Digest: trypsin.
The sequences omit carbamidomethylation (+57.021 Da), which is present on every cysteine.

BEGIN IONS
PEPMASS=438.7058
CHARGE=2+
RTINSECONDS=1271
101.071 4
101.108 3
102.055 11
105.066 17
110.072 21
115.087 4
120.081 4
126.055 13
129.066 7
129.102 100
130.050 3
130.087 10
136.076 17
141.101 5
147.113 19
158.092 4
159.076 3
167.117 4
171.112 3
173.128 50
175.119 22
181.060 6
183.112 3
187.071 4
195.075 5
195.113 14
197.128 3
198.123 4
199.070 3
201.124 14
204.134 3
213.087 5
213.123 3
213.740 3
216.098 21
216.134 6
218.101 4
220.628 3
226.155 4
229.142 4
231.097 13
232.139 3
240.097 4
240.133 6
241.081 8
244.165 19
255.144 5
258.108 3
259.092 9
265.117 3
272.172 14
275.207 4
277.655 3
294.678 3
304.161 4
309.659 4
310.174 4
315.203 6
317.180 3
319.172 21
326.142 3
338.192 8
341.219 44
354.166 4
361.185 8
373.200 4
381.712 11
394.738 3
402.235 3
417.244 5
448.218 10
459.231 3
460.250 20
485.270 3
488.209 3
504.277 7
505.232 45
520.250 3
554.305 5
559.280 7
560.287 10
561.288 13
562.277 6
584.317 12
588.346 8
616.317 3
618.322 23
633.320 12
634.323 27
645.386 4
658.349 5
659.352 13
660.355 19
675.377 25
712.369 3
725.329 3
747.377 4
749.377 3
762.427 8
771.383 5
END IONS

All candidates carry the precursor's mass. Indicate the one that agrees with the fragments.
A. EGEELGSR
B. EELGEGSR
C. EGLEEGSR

Choose B, EELGEGSR.

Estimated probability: 0.99
Assignments:
| m/z | ion |
|---|---|
| 505.232 | y5+ |
| 618.322 | y6+ |
| 175.119 | y1+ |
| 216.098 | y4-NH3++ |
| 319.172 | y3+ |
| 231.097 | a2+ |
| 102.055 | a1+ |
| 448.218 | y4+ |
| 259.092 | b2+ |
| 241.081 | b2-H2O+ |
| 158.092 | y1-NH3+ |
| 309.659 | y6++ |
| 354.166 | b3-H2O+ |
| 747.377 | y7+ |
| 488.209 | y5-NH3+ |